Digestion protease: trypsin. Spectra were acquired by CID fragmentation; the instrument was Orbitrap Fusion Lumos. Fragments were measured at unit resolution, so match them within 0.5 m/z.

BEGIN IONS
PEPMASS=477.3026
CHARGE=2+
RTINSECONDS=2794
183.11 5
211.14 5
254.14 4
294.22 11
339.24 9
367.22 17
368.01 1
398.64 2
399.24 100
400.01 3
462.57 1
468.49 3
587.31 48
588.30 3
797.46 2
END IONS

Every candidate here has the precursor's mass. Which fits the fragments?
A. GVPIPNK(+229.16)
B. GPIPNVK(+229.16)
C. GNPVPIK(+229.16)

A. Per candidate, the matched b and y ions number 5 for A, 1 for B and 1 for C.

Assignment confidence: very likely
Marked peaks: 587.31 [y3], 797.46 [y5], 399.24 [y5 2+], 254.14 [b3], 367.22 [b4], 339.24 [a4], 468.49 [precursor-H2O 2+], 588.30 [y3 isotope]